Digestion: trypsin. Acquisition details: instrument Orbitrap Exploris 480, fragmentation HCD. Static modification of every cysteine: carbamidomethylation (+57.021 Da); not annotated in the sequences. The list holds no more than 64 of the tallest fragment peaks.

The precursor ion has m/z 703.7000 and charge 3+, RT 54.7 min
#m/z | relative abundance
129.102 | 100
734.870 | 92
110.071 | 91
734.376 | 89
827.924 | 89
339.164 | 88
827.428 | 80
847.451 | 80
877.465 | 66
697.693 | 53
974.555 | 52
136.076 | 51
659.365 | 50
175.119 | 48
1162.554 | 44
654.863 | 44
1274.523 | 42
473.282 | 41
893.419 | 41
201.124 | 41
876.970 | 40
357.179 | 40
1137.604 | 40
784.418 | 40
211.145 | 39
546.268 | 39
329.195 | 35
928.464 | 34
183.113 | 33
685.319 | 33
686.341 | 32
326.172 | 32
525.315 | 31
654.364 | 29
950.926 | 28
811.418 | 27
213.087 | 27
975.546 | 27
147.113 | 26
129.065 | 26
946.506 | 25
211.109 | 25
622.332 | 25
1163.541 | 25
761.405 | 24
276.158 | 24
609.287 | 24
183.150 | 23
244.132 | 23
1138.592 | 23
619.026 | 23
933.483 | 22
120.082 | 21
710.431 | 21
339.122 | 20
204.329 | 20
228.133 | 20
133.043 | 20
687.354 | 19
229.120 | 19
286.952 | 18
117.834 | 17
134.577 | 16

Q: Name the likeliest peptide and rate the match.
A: EVQVSVCGLYTYGKPVPGR (confident)

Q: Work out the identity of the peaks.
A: 175.119 (y1+); 329.195 (y3+); 525.315 (y5+); 710.431 (y7+); 974.555 (y9+); 1137.604 (y10+); 654.364 (y12++); 734.376 (y13++); 827.428 (y15++); 876.970 (y16++); 229.120 (b2+); 357.179 (b3+); 211.109 (b2-H2O+); 339.164 (b3-H2O+); 201.124 (a2+); 697.693 (precursor-H2O+++); 133.043 (immonium C(cam)); 136.076 (immonium Y); 654.863 (y12++ isotope); 827.924 (y15++ isotope); 877.465 (y16++ isotope)

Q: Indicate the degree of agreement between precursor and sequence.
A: A theoretical m/z of 703.6981 puts the error at +2.7 ppm.

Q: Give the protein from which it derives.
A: Alpha-2-macroglobulin (A2M, Q7SIH1, Bos taurus), residues 245 to 263.

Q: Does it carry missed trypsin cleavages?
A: Count: 0.